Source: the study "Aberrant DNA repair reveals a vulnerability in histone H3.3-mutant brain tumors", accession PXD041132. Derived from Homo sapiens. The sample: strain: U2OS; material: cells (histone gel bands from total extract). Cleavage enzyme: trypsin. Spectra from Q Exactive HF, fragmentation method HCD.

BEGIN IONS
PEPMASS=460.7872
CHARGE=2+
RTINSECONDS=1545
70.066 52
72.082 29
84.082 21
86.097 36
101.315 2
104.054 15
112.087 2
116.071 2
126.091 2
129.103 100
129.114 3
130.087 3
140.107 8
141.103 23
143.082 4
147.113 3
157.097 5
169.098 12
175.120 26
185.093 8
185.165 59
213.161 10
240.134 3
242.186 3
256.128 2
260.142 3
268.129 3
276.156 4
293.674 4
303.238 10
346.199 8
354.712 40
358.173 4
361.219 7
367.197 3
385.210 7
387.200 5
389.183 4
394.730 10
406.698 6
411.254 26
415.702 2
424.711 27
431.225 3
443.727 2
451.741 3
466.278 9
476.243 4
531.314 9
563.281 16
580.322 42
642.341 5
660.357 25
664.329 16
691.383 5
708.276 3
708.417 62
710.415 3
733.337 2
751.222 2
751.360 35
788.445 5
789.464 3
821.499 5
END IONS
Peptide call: VIKNYKR
Reliability: good, 95%
PTMs: none | Molecular formula: C42H73N13O10 | Mass error: -0.5 ppm | Intensity explained: 45% | Bonds covered: 5 of 6 | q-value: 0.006 | Residues the ladder does not order: Y5-K6
Marked peaks: 175.120 [y1]; 466.278 [y3]; 580.322 [y4]; 708.417 [y5]; 354.712 [y5++]; 821.499 [y6]; 411.254 [y6++]; 213.161 [b2]; 691.383 [y5-NH3]; 346.199 [y5-NH3++]; 185.165 [a2]; 242.186 [IK internal]; 72.082 [V immonium]; 84.082 [K-NH3 immonium]; 86.097 [L/I immonium]; 112.087 [R-NH3 immonium]; 129.114 [R immonium]
Probable co-eluting peptide: APSTSDSVR, 2+, precursor 460.23. Ions: 169.098 [b2]; 256.128 [b3]; 361.219 [y3]; 563.281 [y5]; 664.329 [y6]; 751.360 [y7]